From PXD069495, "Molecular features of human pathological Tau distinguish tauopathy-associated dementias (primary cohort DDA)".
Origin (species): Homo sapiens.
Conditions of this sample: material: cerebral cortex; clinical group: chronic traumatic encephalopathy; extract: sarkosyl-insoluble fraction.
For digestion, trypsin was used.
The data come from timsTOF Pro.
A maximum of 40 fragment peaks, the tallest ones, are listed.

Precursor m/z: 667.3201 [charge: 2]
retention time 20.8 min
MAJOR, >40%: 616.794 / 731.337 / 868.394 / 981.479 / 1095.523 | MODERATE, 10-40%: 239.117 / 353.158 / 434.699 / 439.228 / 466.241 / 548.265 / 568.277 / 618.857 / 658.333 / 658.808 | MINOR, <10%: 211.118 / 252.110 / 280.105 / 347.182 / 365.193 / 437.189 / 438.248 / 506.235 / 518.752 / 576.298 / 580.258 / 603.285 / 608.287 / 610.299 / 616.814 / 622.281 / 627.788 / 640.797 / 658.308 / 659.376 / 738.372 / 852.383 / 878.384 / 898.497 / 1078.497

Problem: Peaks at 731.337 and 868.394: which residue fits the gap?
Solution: gap=137.057; residue=histidine (H); residue mass=137.059

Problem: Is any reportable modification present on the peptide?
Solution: No reportable modification.

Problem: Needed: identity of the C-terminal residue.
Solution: R, arginine.

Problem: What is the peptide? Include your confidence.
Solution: THNIHYETYR - 99%

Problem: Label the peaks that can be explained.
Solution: 439.228 is y3, 568.277 is y4, 731.337 is y5, 868.394 is y6, 434.699 is y6++, 981.479 is y7, 1095.523 is y8, 548.265 is y8++, 616.794 is y9++, 239.117 is b2, 353.158 is b3, 466.241 is b4, 580.258 is b9++, 1078.497 is y8-NH3, 608.287 is y9-NH3++, 878.384 is b7-NH3, 211.118 is a2, 438.248 is a4, 658.308 is prec-H2O++, 658.808 is prec-NH3++, 252.110 is int HN, 365.193 is int HNI

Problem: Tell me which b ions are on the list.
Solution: b2, b3, b4 and b9.

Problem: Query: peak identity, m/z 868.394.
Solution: The peak at m/z 868.394 is the ion y6, which here means the last 6 residues (HYETYR), charge 1+.

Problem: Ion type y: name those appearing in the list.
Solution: y3, y4, y5, y6, y7, y8 and y9.

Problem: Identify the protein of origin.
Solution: Neuronal-specific septin-3 (SEPTIN3, Q9UH03), residues 316 to 325.